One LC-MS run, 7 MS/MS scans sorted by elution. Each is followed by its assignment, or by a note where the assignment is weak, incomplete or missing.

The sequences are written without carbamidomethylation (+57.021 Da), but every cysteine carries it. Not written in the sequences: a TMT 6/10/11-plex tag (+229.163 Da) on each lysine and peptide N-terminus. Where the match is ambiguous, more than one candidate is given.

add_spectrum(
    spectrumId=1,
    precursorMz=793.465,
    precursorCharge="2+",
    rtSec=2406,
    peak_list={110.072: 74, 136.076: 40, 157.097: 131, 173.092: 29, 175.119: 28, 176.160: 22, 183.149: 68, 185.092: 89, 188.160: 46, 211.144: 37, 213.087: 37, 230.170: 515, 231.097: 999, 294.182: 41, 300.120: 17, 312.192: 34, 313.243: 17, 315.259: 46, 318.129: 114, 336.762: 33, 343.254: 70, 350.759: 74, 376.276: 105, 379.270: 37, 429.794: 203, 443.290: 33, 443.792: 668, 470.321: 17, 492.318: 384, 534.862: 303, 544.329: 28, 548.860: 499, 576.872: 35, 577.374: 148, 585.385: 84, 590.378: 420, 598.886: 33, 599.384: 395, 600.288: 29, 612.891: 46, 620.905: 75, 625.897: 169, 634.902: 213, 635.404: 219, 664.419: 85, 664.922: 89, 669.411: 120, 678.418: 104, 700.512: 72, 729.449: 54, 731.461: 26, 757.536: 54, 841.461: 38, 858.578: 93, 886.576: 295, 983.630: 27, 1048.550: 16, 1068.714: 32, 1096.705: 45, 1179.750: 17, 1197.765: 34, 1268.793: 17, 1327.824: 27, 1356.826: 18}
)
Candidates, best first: {"LKGEPLTASPD": 0.99}
From protein: Titin (Ttn, A2ASS6)
Location: 13574-13584
Cleavage: one end was not made by the enzyme
Residues whose order the peaks leave open: P10-D11
Labelled peaks:
ion	m/z
y2	231.097
intact tag	230.170
b6++	548.860
b7-H2O++	590.378
b7++	599.384
b5++	492.318
b4	886.576
b8++ 13C	635.404
b8++	634.902
b8-H2O++	625.897
SP-CO internal	157.097
b9-H2O++	669.411
y3	318.129
b9++	678.418
a4	858.578
SP internal	185.092
b2	700.512
b1	343.254
PL-CO internal	183.149
b3	757.536
a1	315.259
b6	1096.705
PLT-H2O internal	294.182
PL internal	211.144
y2-H2O	213.087
PLT internal	312.192
b7	1197.765
a6	1068.714
TA internal	173.092
KGE internal	544.329
b5	983.630
b7-H2O	1179.750
y3-H2O	300.120
b8	1268.793

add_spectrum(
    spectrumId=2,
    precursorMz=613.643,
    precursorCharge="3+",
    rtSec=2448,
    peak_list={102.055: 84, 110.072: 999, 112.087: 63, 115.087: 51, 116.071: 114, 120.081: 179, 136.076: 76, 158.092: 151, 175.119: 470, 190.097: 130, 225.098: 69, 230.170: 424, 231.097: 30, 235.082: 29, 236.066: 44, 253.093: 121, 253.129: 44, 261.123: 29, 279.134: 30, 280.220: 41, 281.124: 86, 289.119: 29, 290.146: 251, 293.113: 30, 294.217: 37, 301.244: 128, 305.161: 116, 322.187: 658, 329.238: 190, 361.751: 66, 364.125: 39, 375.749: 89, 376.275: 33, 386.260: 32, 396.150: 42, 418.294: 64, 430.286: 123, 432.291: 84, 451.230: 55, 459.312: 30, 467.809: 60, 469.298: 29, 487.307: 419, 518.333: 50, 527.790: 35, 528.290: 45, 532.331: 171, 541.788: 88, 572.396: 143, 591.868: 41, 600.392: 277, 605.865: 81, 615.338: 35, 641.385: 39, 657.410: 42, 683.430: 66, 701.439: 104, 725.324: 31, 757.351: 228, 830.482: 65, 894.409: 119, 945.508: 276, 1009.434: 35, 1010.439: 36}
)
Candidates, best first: {"VTGLTEDHE[Methyl]YEFR": 0.85}
From protein: Titin (Ttn, A2ASS6)
Location: 25669-25681
Residues whose order the peaks leave open: E9-Y10
Labelled peaks:
ion	m/z
H immonium	110.072
y2	322.187
y1	175.119
intact tag	230.170
b3	487.307
b4	600.392
b7	945.508
y5	757.351
b1	329.238
F immonium	120.081
y1-NH3	158.092
a4	572.396
a1	301.244
b2	430.286
DH internal	253.093
y6	894.409
y2-NH3	305.161
b5	701.439
b8++	541.788
HE[Methyl] internal	281.124
E immonium	102.055
Y immonium	136.076
DH-CO internal	225.098
b5-H2O	683.430
b6	830.482
R-NH3 immonium	112.087
y3	451.230
HE[Methyl]-CO internal	253.129
DHE[Methyl] internal	396.150
y7 13C	1010.439
y7	1009.434
YE internal	293.113
a3	459.312
TE internal	231.097
b3-H2O	469.298

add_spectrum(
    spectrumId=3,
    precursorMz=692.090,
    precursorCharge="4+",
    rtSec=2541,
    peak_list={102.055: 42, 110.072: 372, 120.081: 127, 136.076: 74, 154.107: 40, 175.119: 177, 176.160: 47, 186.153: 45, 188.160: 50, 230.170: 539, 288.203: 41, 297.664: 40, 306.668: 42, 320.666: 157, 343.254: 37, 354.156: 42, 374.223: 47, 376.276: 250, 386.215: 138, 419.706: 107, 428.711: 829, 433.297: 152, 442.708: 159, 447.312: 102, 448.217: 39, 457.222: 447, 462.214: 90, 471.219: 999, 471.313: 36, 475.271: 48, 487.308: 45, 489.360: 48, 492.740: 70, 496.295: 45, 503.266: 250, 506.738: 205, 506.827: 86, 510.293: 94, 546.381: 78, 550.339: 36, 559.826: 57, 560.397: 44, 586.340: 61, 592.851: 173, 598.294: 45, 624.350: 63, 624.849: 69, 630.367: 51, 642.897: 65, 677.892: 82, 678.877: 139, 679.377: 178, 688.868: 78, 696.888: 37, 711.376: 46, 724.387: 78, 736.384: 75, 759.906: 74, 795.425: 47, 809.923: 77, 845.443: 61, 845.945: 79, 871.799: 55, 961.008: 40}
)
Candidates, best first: {"SGEHD[Dehydrated]FGAAFDGDGDRNM[Oxidation]ILGK": 0.40}
Labelled peaks:
ion	m/z
b7++	471.219
intact tag	230.170
H immonium	110.072
b3	503.266
y1	376.276
b8++	506.738
y9-CH4SO++	592.851
b6++	442.708
b4++	320.666
y2	433.297
F immonium	120.081
b7-H2O++	462.214
y3	546.381
y9++	624.849
a3	475.271
b2	374.223
E immonium	102.055

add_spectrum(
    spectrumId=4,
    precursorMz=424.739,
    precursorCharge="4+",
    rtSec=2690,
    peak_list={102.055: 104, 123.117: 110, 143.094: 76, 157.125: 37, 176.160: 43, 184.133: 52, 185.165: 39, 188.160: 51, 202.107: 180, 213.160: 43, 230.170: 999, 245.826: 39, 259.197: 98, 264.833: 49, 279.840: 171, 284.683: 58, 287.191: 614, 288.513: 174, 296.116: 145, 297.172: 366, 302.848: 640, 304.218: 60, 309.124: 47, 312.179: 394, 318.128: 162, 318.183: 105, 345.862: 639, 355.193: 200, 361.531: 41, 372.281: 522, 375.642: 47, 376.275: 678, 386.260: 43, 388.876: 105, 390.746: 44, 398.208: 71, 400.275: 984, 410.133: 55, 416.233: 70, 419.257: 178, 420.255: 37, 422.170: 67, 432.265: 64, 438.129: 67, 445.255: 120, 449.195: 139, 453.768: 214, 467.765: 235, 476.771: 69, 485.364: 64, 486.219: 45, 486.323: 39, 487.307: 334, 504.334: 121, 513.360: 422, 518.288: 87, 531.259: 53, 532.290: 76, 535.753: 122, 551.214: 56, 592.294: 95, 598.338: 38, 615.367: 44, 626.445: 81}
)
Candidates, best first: {"GIILVGNEEQK + a calcium ion in place of two protons (+37.947 Da) (site open)": 0.90}
From protein: Complex I assembly factor ACAD9, mitochondrial (Acad9, Q8JZN5)
Location: 156-166
Labelled peaks:
ion	m/z
intact tag	230.170
b2	400.275
y1	376.275
b1	287.191
a2	372.281
b3	513.360
y2-NH3	487.307
y5-NH3++	449.195
y7++	535.753
y2	504.334
E immonium	102.055
a1	259.197
y8++	592.294
b4	626.445
VGNE[Cation:Ca] internal	438.129
a3	485.364
y6++	486.219
y3-H2O	615.367
y2-H2O	486.323

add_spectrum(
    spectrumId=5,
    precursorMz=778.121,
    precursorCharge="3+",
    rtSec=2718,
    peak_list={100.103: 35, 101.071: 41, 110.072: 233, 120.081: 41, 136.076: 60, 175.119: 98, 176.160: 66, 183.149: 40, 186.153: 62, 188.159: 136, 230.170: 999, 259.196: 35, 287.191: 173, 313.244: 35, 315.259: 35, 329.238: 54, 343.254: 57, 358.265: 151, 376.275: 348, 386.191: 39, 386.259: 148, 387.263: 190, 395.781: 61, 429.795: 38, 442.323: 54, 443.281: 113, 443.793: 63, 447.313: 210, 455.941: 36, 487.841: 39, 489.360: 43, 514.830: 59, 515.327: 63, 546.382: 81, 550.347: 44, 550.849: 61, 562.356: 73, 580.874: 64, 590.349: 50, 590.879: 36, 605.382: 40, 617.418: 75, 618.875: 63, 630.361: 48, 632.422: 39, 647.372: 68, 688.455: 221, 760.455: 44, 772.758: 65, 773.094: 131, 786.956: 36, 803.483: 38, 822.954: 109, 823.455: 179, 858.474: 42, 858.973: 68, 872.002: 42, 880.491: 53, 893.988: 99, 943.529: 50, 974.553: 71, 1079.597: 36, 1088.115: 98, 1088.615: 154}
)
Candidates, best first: {"GVGFGLVDS[Dehydrated]EKDAAVAK": 0.50, "GVGFGLVDSE[Dehydrated]KDAAVAK": 0.30, "GVGFGLVD[Dehydrated]SEKDAAVAK": 0.10}
From protein: Calsequestrin-1 (Casq1, O09165)
Location: 103-119
Labelled peaks under the best match:
ion	m/z
intact tag	230.170
y1	376.275
y5	688.455
y2	447.313
b12++ 13C	823.455
b1	287.191
a2	358.265
b2	386.259
b3	443.281
b12++	822.954
b14++	893.988
y3	546.382
y4	617.418
a4	562.356
b8	974.553
b5	647.372
b13++ 13C	858.973
y7++	580.874
b15++	943.529
b4	590.349
b6	760.455
b13++	858.474
y13++	872.002
F immonium	120.081
y6	803.483
y11++	786.956
a1	259.196

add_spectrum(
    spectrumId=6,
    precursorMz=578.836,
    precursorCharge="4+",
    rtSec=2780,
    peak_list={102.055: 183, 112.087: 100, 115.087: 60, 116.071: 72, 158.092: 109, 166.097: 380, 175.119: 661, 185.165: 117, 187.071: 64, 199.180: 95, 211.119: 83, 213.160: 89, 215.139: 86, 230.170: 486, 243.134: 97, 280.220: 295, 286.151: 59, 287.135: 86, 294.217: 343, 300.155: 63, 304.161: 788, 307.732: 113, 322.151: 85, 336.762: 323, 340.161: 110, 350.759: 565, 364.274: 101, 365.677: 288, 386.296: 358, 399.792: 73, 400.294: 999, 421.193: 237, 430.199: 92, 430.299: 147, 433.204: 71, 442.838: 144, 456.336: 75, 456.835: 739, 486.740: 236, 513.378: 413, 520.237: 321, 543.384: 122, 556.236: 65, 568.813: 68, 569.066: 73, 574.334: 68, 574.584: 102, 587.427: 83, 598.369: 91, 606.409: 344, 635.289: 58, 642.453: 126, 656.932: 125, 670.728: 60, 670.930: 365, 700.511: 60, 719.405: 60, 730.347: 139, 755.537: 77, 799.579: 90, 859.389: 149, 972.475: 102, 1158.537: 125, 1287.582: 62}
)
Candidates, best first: {"KIIVIM[Oxidation]DSYGSDLVER": 0.35}
Labelled peaks:
ion	m/z
y2	304.161
b4++	456.835
y1	175.119
b2++	350.759
intact tag	230.170
b5++	513.378
b1++	294.217
E immonium	102.055
y1-NH3	158.092
R-NH3 immonium	112.087
y2-NH3	287.135
b1	587.427
b2	700.511
y2-H2O	286.151

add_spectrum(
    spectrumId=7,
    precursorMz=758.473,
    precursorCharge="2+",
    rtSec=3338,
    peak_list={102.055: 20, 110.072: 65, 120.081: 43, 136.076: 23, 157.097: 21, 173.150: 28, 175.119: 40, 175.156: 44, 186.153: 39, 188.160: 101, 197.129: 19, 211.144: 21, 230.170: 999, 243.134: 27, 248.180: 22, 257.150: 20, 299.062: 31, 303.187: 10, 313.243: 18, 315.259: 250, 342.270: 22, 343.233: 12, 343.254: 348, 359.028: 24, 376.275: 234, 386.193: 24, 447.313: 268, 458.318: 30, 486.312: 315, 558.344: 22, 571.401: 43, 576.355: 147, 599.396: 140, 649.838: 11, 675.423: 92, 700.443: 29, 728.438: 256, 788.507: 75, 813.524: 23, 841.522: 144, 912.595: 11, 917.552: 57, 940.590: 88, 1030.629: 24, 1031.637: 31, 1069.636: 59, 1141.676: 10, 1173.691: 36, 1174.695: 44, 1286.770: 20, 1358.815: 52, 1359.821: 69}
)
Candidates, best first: {"IE[Methyl]LELVEAK": 0.90}
From protein: Titin (Ttn, A2ASS6)
Location: 11299-11307
Residues whose order the peaks leave open: none
Labelled peaks:
ion	m/z
intact tag	230.170
b1	343.254
b2	486.312
y2	447.313
b4	728.438
a1	315.259
y1	376.275
y3	576.355
b5	841.522
b3	599.396
y4	675.423
b6	940.590
y5	788.507
b7	1069.636
y6	917.552
y8 13C	1174.695
a3	571.401
y8	1173.691
a2	458.318
a4	700.443
LE internal	243.134
E[Methyl]LE internal	386.193
y7	1030.629
a5	813.524
y3-H2O	558.344
E[Methyl]L internal	257.150
E immonium	102.055
a6	912.595

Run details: The sample derives from Mus musculus. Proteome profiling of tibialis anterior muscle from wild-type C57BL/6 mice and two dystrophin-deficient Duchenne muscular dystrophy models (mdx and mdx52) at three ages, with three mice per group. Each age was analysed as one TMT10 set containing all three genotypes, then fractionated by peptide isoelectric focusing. For digestion, trypsin was used. The instrument was Q Exactive, and the fragmentation method was HCD.